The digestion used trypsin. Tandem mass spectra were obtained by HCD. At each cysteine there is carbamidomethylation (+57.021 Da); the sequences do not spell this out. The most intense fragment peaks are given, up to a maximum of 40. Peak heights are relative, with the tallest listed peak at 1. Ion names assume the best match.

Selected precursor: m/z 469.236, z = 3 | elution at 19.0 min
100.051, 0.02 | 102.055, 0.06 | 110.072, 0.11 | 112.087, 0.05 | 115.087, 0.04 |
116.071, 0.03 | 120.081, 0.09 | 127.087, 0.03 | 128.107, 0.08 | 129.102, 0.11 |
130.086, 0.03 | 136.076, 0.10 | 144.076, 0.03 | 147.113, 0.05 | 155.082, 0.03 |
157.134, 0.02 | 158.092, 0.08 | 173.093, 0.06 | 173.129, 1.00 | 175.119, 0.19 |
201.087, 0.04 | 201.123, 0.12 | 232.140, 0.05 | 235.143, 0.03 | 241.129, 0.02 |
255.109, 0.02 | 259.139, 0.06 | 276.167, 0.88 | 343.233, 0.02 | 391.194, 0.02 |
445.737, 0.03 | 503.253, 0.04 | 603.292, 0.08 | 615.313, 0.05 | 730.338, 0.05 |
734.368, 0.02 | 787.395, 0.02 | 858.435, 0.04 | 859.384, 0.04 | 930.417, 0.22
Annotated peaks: {"y1": 175.119, "y2": 276.167, "y3": 391.194, "y6": 734.368, "y7 2+": 445.737, "y8 2+": 503.253, "y10 2+": 603.292, "b2": 201.123, "y1-NH3": 158.092, "y2-NH3": 259.139, "a2": 173.129, "int AE-CO": 173.093, "int AE": 201.087, "immonium E": 102.055, "immonium R-NH3": 112.087}
Peptide matches: {"SLAEDRETLDTR": "near certain"}
Calculated monoisotopic mass: 1404.6845 Da; Bond coverage: 7 of 11; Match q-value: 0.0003; Precursor neutral mass: 1404.686 Da; Order taken from the database: S1-L2, A3-E4, E7-L9